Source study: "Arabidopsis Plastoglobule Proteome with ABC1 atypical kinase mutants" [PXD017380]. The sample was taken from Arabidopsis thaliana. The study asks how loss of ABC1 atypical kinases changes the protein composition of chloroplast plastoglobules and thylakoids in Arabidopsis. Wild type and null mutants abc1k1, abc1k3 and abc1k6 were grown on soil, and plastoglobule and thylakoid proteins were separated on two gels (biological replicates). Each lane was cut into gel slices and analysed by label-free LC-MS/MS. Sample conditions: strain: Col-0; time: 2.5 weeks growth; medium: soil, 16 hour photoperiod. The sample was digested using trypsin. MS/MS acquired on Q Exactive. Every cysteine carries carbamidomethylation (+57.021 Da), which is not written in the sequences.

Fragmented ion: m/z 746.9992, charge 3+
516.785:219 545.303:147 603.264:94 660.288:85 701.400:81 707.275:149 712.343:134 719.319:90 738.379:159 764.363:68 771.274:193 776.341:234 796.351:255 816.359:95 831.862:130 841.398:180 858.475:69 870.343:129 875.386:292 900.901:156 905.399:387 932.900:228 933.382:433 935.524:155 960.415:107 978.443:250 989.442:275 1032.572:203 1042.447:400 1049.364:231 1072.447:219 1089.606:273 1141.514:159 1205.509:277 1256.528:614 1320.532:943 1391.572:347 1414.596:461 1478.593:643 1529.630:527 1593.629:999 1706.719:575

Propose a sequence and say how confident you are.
{"FNIDSAGTIDYHEGNM(+15.99)ADPR": "99%"}

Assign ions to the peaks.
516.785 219 unknown
545.303 147 unknown
603.264 94 y10^2
660.288 85 unknown
701.400 81 unknown
707.275 149 unknown
712.343 134 y7-64
719.319 90 y6
738.379 159 unknown
764.363 68 unknown
771.274 193 unknown
776.341 234 y7
796.351 255 y14^2
816.359 95 unknown
831.862 130 y15^2
841.398 180 unknown
858.475 69 unknown
870.343 129 unknown
875.386 292 y16^2
900.901 156 y17-64^2
905.399 387 unknown
932.900 228 y17^2
933.382 433 unknown
935.524 155 unknown
960.415 107 unknown
978.443 250 y9-64
989.442 275 y18^2
1032.572 203 unknown
1042.447 400 y9
1049.364 231 unknown
1072.447 219 unknown
1089.606 273 unknown
1141.514 159 y10-64
1205.509 277 y10
1256.528 614 unknown
1320.532 943 y11
1391.572 347 unknown
1414.596 461 unknown
1478.593 643 unknown
1529.630 527 unknown
1593.629 999 unknown
1706.719 575 unknown

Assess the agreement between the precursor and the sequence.
The theoretical value, m/z 746.9955, yields a relative error of +4.9 ppm.